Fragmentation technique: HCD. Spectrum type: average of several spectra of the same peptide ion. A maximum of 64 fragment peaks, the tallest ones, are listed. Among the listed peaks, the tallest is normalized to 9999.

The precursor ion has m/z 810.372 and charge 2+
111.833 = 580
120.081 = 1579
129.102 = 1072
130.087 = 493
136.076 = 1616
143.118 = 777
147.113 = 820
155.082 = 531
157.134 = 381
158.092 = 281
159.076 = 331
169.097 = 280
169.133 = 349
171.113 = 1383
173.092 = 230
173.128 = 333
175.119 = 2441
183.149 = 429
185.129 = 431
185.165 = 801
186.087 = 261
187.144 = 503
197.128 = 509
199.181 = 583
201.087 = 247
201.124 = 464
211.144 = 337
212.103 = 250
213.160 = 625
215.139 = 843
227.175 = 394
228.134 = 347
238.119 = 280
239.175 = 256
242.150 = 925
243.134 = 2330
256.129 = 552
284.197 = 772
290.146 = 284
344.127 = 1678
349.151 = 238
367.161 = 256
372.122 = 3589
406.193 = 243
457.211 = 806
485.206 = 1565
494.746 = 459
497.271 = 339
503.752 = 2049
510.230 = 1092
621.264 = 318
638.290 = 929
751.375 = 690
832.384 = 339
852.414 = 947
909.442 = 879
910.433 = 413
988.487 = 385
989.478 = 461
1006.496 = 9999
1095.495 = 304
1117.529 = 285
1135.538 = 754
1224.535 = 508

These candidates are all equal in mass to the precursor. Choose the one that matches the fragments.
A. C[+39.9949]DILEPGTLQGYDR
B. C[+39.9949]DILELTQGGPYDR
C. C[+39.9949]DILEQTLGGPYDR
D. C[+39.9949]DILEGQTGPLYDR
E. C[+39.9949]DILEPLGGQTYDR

A - C[+39.9949]DILEPGTLQGYDR.

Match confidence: confident
Identified fragments: 175.119 -> y1 | 290.146 -> y2 | 510.230 -> y4 | 638.290 -> y5 | 751.375 -> y6 | 852.414 -> y7 | 909.442 -> y8 | 1006.496 -> y9 | 503.752 -> y9(2+) | 1135.538 -> y10 | 372.122 -> b3 | 485.206 -> b4 | 158.092 -> y1-17 | 621.264 -> y5-17 | 988.487 -> y9-18 | 989.478 -> y9-17 | 494.746 -> y9-18(2+) | 1117.529 -> y10-18 | 344.127 -> a3 | 457.211 -> a4 | 155.082 -> internal PG | 159.076 -> internal GT | 186.087 -> internal QG | 187.144 -> internal TL-28 | 197.128 -> internal TL-18 | 199.181 -> internal IL-28 | 215.139 -> internal TL | 227.175 -> internal IL | 238.119 -> internal PGT-18 | 242.150 -> internal LQ | 243.134 -> internal LE | 256.129 -> internal PGT | 349.151 -> internal QGY | 497.271 -> internal PGTLQ | 136.076 -> immonium Y | 910.433 -> y8+i